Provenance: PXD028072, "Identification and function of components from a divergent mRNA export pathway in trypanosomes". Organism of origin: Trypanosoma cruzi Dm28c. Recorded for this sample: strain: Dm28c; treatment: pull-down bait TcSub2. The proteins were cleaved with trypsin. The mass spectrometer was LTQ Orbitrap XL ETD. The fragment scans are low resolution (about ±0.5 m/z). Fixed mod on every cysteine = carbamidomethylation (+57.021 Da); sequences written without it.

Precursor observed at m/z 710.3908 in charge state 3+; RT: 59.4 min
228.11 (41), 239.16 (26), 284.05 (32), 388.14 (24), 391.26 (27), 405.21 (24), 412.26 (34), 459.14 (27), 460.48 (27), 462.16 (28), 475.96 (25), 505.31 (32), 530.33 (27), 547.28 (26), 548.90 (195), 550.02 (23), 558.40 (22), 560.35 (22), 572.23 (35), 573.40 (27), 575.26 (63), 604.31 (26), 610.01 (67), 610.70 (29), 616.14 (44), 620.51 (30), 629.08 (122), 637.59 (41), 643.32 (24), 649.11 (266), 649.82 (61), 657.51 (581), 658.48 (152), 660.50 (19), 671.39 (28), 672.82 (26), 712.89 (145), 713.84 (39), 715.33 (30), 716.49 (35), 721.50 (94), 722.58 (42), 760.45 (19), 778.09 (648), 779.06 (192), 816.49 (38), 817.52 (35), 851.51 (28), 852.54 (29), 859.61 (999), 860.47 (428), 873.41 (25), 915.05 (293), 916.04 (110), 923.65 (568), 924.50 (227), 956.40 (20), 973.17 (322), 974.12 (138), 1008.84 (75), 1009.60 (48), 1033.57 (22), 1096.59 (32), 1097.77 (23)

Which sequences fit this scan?
#1 LAVQYLQGCPFHGATLLLK (99%)

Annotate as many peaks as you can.
b(3) at 284.05 | b(4) at 412.26 | y(10)++ at 548.90 | b(5) at 575.26 | y(11)++ at 629.08 | y(17)+++ or y(12)-NH3++ at 649.11 | y(12)++ at 657.51 | b(6)-NH3 at 671.39 | y(7) at 715.33 | y(13)++ at 721.50 | y(14)++ at 778.09 | b(7) at 816.49 | y(8) at 852.54 | y(15)++ at 859.61 | b(8) at 873.41 | y(16)++ at 923.65 | y(17)++ at 973.17 | b(9) at 1033.57 | y(10) at 1096.59 | y(10) M+1 at 1097.77

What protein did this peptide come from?
RRM domain-containing protein (TCDM_04393, V5BL51), residues 316 to 334.

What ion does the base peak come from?
m/z 859.61 is assigned as y(15)++, that is, the last 15 residues (YLQGCPFHGATLLLK), charge 2+.

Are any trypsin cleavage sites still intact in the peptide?
No missed sites.

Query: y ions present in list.
y7, y8, y10, y11, y12, y13, y14, y15, y16 and y17.